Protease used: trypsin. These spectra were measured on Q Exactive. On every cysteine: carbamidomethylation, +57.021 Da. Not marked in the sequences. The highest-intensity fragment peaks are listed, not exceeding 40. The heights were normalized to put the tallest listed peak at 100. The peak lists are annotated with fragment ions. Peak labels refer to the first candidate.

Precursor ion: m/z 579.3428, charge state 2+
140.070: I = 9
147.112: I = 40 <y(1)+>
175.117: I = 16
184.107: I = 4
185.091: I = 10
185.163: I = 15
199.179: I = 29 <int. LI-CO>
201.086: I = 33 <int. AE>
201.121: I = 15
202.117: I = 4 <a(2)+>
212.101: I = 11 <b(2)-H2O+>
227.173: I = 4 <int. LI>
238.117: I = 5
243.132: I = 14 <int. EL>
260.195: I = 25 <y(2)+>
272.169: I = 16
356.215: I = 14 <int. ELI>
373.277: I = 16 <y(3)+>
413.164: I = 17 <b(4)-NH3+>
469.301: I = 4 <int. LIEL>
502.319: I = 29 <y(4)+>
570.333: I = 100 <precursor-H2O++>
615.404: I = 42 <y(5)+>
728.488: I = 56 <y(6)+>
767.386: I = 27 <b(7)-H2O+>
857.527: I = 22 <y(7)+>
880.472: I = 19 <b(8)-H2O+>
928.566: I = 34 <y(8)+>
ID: QTAELIELIK
ID confidence: 99%
Chemical formula: C52H92N12O17 | Theoretical neutral mass: 1156.6703 Da | Precursor mass error: +0.6 ppm | Intensity explained: 86% | Bond coverage: 8 of 9 | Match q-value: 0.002 | Precursor neutral mass: 1156.671 Da